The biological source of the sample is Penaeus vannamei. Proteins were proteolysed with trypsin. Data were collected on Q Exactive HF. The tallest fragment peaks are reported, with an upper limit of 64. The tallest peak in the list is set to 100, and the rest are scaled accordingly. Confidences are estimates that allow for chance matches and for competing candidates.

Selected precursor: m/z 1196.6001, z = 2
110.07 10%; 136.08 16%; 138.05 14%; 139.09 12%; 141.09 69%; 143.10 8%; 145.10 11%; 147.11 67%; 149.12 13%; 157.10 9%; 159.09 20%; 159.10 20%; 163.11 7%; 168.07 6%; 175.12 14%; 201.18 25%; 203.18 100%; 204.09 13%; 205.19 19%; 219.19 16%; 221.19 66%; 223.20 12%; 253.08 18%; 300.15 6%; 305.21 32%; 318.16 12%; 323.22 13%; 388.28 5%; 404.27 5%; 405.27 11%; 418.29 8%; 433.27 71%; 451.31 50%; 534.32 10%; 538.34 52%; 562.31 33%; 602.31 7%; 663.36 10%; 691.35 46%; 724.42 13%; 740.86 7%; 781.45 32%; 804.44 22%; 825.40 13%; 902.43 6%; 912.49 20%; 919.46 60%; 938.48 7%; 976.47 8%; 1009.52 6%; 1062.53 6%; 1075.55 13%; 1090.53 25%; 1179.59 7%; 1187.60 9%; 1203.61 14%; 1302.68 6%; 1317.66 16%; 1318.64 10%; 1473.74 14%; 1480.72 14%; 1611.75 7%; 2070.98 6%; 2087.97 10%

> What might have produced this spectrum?
(itraq8)-QEELDGNLNYMGWSK(itraq8) (prob. 99%)

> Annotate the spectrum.
m/z 136.08: Imm-Y
m/z 159.09: Imm-W
m/z 405.27: a1
m/z 433.27: b1
m/z 451.31: y1
m/z 534.32: a2
m/z 538.34: y2
m/z 562.31: b2
m/z 663.36: a3
m/z 691.35: b3
m/z 724.42: y3
m/z 781.45: y4
m/z 804.44: b4
m/z 902.43: b5-NH3
m/z 912.49: y5
m/z 919.46: b5
m/z 976.47: b6
m/z 1062.53: a7
m/z 1075.55: y6
m/z 1090.53: b7
m/z 1187.60: p-H2O++
m/z 1203.61: b8
m/z 1302.68: y8
m/z 1317.66: b9
m/z 1473.74: y10
m/z 1480.72: b10
m/z 1611.75: b11

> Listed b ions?
b1, b2, b3, b4, b5, b6, b7, b8, b9, b10 and b11.

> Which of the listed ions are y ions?
y1, y2, y3, y4, y5, y6, y8 and y10.